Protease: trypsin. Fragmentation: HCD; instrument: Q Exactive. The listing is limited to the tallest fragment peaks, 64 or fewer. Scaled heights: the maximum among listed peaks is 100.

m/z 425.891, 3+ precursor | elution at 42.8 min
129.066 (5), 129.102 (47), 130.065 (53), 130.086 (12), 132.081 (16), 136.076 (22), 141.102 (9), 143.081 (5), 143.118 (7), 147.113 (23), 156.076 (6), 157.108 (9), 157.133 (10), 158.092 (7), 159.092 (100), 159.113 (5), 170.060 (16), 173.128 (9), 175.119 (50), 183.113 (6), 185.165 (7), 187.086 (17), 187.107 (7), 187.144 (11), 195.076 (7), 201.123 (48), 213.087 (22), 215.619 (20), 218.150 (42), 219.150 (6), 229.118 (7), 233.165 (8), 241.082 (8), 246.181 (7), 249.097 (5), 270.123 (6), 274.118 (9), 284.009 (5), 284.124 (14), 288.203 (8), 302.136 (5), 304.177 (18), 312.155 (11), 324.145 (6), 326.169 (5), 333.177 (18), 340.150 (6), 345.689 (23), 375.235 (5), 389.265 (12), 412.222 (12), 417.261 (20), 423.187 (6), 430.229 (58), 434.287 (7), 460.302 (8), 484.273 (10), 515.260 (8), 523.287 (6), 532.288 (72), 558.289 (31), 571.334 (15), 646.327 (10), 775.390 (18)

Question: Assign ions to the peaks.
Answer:
| m/z | ion |
|---|---|
| 147.113 | y1+ |
| 218.150 | y2+ |
| 333.177 | y3+ |
| 430.229 | y4+ |
| 215.619 | y4++ |
| 558.289 | y6+ |
| 304.177 | b2+ |
| 417.261 | b3+ |
| 532.288 | b4+ |
| 775.390 | b6+ |
| 129.102 | y1-H2O+ |
| 130.086 | y1-NH3+ |
| 201.123 | y2-NH3+ |
| 412.222 | y4-H2O+ |
| 515.260 | b4-NH3+ |
| 389.265 | a3+ |
| 129.066 | internal GA |
| 213.087 | internal PN(deam) |
| 229.118 | internal LD |
| 284.124 | internal APN(deam) |
| 159.092 | imm W |

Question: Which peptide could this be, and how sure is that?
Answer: RFLDWGAPN(deam)AK
Conf.: confident, 99%

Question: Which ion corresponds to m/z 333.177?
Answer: You are looking at y3+ at m/z 333.177, which corresponds to the last 3 residues (NAK), charge 1+.